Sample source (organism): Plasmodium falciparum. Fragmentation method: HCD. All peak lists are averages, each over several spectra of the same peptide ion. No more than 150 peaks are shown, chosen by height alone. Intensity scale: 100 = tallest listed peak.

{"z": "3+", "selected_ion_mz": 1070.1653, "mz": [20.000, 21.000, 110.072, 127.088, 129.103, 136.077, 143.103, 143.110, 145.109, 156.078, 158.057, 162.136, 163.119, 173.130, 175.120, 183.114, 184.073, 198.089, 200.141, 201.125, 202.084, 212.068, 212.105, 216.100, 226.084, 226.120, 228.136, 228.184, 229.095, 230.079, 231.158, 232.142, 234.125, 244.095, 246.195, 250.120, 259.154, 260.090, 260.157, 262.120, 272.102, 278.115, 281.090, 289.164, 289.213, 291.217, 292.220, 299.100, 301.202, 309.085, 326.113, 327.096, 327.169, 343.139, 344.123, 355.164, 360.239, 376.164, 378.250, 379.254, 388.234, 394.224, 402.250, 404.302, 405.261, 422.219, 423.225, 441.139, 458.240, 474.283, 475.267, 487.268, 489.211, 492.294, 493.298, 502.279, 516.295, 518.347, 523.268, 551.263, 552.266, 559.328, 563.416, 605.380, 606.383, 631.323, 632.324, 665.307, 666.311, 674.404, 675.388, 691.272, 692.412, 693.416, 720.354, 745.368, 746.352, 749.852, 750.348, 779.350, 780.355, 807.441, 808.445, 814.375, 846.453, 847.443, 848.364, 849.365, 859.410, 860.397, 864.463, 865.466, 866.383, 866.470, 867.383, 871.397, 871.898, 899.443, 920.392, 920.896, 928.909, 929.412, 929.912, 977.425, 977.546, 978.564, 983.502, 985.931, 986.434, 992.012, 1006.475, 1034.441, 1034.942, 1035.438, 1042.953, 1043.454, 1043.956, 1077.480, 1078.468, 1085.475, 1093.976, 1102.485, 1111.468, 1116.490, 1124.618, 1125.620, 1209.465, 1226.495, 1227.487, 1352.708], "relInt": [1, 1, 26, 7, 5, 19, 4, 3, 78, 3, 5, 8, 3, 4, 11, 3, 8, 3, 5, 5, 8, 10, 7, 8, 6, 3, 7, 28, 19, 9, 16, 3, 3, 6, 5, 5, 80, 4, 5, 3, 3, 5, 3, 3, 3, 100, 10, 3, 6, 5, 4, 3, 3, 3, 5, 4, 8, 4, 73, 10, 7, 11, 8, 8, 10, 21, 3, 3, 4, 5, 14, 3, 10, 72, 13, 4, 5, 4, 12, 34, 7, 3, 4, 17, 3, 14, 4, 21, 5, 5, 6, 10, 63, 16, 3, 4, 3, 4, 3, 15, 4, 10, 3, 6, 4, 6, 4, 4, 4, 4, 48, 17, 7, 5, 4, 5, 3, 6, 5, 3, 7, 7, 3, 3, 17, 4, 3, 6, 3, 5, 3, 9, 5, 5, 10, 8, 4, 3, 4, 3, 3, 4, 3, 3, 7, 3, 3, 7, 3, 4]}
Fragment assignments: {"291.22": "y1 +K(+144.10)", "378.25": "y2 +S", "492.29": "y3 +N", "605.38": "y4 +I", "692.41": "y5 +S", "807.44": "y6 +D", "864.46": "y7 +G", "977.55": "y8 +I", "1124.62": "y9 +F", "1352.71": "y11 +NN", "992.01": "y15^2", "259.15": "b1 +(+144.10)-N", "422.22": "b2 +Y", "551.26": "b3 +E", "665.31": "b4 +N", "779.35": "b5 +N", "866.38": "b6 +S", "1111.47": "b8 +MN", "1226.50": "b9 +D", "749.85": "b10^2 +K(+144.10)", "814.38": "b11^2 +E", "871.40": "b12^2 +N", "928.91": "b13^2 +D", "985.93": "b14^2 +N", "1042.95": "b15^2 +N", "1116.49": "b16^2 +F", "360.24": "y2-H2O", "474.28": "y3-H2O", "475.27": "y3-NH3", "674.40": "y5-H2O", "675.39": "y5-NH3", "846.45": "y7-H2O", "847.44": "y7-NH3", "983.50": "y15-NH3^2", "1209.47": "b9-NH3", "920.39": "b13-NH3^2", "977.43": "b14-NH3^2", "1034.44": "b15-NH3^2", "231.16": "a1", "394.22": "a2", "523.27": "a3", "173.13": "internal SI-CO", "183.11": "internal SI-H2O", "184.07": "internal NS-H2O", "200.14": "internal IN-CO", "201.13": "internal SI", "202.08": "internal NS", "216.10": "internal EN-CO", "226.08": "internal EN-H2O", "228.14": "internal IN", "229.10": "internal NN", "230.08": "internal ND", "234.13": "internal NF-CO", "244.10": "internal EN", "260.09": "internal GDS", "262.12": "internal NF", "344.12": "internal NDN", "376.16": "internal NNF", "388.23": "internal DK(+144.10)", "402.25": "internal K(+144.10)E", "502.28": "internal NDK(+144.10)", "516.30": "internal K(+144.10)EN", "631.32": "internal NDK(+144.10)E", "136.08": "immonium Y", "145.11": "whole tag", "260.16": "b1 M+1", "292.22": "y1 M+1", "379.25": "y2 M+1", "423.23": "b2 M+1", "493.30": "y3 M+1", "552.27": "b3 M+1", "606.38": "y4 M+1", "632.32": "internal NDK(+144.10)E M+1", "666.31": "b4 M+1", "693.42": "y5 M+1", "750.35": "b10^2 M+1", "780.36": "b5 M+1", "808.45": "y6 M+1", "865.47": "y7 M+1", "866.47": "y7 M+2", "867.38": "b6 M+1", "871.90": "b12^2 M+1", "920.90": "b13-NH3^2 M+1", "929.41": "b13^2 M+1", "929.91": "b13^2 M+2", "978.56": "y8 M+1", "986.43": "b14^2 M+1", "1034.94": "b15-NH3^2 M+1", "1035.44": "b15-NH3^2 M+2", "1043.45": "b15^2 M+1", "1043.96": "b15^2 M+2", "1125.62": "y9 M+1", "1227.49": "b9 M+1"}
Call: (+144.10)-NYENNSMNDK(+144.10)ENDNNFIGDSINSK(+144.10) (prob. 99%)
Matched intensity: 80%
Bond coverage: 22 of 23
Order not shown by the fragments: M7-N8